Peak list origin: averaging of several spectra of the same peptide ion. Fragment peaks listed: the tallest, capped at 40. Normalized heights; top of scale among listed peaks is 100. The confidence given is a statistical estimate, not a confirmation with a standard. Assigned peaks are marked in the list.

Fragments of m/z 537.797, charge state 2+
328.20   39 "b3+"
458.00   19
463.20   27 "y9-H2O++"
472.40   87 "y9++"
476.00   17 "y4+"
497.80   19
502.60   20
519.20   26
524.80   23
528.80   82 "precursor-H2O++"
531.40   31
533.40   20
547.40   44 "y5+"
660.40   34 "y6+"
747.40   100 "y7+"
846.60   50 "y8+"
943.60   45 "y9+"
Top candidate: MPVSLALSEK
Est. probability: 99%
Modifications: none
Calculated mass: 1073.5791 Da
Residues whose order the peaks leave open: L7-K10

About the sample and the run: Sample species: Danio rerio. For these spectra the fragmentation method was CID. MS2 resolution: low (0.5 m/z tolerance).